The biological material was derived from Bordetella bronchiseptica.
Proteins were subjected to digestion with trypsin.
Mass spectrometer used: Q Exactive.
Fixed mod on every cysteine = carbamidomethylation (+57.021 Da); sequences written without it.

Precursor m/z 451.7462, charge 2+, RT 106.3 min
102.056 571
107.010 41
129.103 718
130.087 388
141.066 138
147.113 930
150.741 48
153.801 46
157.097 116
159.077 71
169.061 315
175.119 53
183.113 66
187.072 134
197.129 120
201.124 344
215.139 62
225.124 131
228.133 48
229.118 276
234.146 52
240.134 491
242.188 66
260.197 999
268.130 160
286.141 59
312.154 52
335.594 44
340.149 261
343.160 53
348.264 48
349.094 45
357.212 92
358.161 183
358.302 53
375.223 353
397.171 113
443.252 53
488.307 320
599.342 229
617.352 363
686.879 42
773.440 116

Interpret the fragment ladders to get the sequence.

The precursor's neutral mass is 901.478 Da, given m/z 451.7462 and charge 2+.

y ladder from the C-terminus, baseline water + proton = 19.018:
y1 147.113: +128.095 = K
y2 260.197: +113.084 = L/I
y3 375.223: +115.026 = D
y4 488.307: +113.084 = L/I
y5 617.352: +129.045 = E
y(n) 773.440: +156.088 = possibly R, or G + V (order not shown)
From the last y ion to the intact peptide (MH+): 129.05 = E

b series, reading in from the N-terminus, initial value a proton (1.007):
b(n) 187.072: +186.065 = possibly W, or A + D, or E + G (order not shown)
b(n) 286.141: +99.069 = V

The complement of y 773.440 lies 57.02 from b 187.072: G

We match the spectrum to EGVELDIK, calculated mass 901.476 Da. Note that the steps do not separate L from I.

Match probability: 99%
Annotation: 260.197 is y2 | 147.113 is y1 | 129.103 is y1-H2O | 102.056 is a1 | 130.087 is y1-NH3 | 617.352 is y5 | 375.223 is y3 | 201.124 is int VE-CO | 488.307 is y4 | 169.061 is b2-H2O | 229.118 is int VE | 340.149 is int ELD-H2O | 599.342 is y5-H2O | 358.161 is int ELD | 268.130 is b3-H2O | 187.072 is b2 | 157.097 is int GV | 773.440 is y7 | 397.171 is b4-H2O | 357.212 is y3-H2O | 159.077 is a2 | 242.188 is y2-H2O | 286.141 is b3